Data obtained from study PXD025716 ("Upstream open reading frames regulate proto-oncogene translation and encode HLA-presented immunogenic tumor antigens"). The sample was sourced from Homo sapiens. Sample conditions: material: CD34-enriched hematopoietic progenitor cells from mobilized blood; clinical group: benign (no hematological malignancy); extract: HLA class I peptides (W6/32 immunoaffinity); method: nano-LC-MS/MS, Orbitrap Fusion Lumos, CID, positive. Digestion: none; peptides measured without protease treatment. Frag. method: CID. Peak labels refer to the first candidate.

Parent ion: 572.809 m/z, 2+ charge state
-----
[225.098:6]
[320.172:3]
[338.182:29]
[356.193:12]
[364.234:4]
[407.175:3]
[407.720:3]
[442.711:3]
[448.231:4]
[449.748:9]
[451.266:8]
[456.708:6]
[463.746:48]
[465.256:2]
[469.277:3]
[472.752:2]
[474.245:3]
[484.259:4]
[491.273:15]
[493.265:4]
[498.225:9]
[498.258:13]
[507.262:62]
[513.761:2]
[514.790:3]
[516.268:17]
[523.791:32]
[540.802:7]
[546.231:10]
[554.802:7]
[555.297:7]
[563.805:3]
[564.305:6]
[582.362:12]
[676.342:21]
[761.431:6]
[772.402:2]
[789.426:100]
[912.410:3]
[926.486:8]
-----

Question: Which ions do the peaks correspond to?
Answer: 789.426 b6, 507.262 b8(2+), 463.746 b7(2+), 338.182 y3-H2O, 676.342 b5, 498.258 b8-H2O(2+), 356.193 y3, 582.362 y5, 546.231 b4-NH3, 926.486 b7, 451.266 y4-H2O, 225.098 HS internal, 761.431 a6, 448.231 b3, 364.234 IIH internal, 563.805 parent-H2O(2+), 469.277 y4, 320.172 b2, 772.402 b6-NH3

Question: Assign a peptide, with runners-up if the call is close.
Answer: RYQDIIHSI, 99%